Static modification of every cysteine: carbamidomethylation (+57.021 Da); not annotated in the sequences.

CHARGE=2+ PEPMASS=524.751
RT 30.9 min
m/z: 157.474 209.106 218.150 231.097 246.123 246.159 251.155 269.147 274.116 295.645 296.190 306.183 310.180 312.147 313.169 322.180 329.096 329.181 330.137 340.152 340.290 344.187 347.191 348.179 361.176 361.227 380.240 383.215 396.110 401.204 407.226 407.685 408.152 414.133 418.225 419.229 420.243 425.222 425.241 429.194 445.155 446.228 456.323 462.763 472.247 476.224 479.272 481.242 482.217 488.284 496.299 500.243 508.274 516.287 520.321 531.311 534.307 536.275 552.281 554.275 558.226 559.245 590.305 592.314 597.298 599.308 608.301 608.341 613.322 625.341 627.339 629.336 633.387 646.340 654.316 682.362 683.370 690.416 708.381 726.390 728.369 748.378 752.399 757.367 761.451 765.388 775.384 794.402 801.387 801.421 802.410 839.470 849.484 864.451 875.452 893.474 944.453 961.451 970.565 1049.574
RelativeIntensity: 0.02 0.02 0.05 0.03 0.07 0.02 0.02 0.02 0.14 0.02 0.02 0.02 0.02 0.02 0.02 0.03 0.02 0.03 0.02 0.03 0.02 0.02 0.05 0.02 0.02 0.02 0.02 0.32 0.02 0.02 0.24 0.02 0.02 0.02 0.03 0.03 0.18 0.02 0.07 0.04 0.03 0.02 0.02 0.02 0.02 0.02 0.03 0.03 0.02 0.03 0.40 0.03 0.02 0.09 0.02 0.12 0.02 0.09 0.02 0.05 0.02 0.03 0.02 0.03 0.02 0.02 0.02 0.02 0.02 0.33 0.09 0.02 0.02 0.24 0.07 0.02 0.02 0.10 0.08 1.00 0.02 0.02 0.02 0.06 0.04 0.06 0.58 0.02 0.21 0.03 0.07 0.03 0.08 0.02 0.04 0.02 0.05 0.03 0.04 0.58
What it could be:
1. SWEDLAEAK	99%
Backbone bonds with an ion: 7 of 8 | Species: Caulobacter vibrioides | Residues whose order the peaks leave open: A8-K9
Labelled peaks:
218.150: y2 +AK
347.191: y3 +E
418.225: y4 +A
531.311: y5 +L
646.340: y6 +D
775.384: y7 +E
961.451: y8 +W
481.242: y8 2+
274.116: b2 +SW
329.181: y3-H2O
401.204: y4-NH3
757.367: y7-H2O
944.453: y8-NH3
246.123: a2
429.194: internal EDLA

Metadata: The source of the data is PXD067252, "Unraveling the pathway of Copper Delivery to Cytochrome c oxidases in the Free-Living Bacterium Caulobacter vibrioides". Taxon: Caulobacter vibrioides NA1000. Enzyme: trypsin. Data acquired on timsTOF Pro.